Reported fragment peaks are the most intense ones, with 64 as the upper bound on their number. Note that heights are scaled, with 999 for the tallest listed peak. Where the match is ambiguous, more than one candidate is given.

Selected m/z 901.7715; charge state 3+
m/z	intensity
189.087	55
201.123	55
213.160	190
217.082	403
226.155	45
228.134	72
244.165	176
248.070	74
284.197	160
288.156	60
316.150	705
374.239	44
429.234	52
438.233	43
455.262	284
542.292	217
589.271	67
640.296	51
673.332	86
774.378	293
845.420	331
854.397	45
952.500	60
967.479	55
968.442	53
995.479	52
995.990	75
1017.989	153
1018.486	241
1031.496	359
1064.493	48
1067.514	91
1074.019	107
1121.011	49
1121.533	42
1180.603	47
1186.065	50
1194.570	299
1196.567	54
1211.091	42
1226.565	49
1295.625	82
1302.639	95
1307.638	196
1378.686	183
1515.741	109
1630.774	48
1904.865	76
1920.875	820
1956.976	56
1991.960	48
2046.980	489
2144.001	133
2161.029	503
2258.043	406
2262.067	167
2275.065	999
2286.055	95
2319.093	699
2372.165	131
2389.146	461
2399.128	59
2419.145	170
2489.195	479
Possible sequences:
1. TDVINNGGGFVNHALYWATMSPNPK | 99%
Modified residues: none | Theoretical neutral mass: 2702.2911 Da | Precursor error: +0.6 ppm | Bonds covered: 17 of 24 | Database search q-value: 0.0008 | Protein: Superoxide dismutase (NEMVEDRAFT_v1g94316, A7RUV6) | Location: 63-87 | Organism: Nematostella vectensis
Labelled peaks: a(2) (189.087); VI internal (213.160); b(2) (217.082); y(2)-H2O (226.155); y(4)++ (228.134); y(2) (244.165); a(3) (288.156); b(3) (316.150); b(4) (429.234); y(4)-NH3 (438.233); y(4) (455.262); y(5) (542.292); y(10)-NH3++ (589.271); b(6)-NH3 (640.296); y(6) (673.332); y(7) (774.378); y(8) (845.420); y(18)++ (995.479); y(9) (1031.496); y(22)-NH3++ (1186.065); y(10) (1194.570); y(11) (1307.638); y(12) (1378.686); y(13) (1515.741); y(19) (2046.980); b(20)-H2O (2144.001); y(20) (2161.029); y(21)-NH3 (2258.043); y(21) (2275.065)

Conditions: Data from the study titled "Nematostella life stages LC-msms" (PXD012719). Sample: Nematostella vectensis. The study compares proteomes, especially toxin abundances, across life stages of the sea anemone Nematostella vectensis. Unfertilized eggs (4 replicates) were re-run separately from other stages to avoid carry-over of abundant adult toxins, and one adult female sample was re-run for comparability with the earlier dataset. The digest was prepared with trypsin. Recorded on Q Exactive. Fragment m/z values are singly charged equivalents where a charge could be assigned, and as recorded otherwise.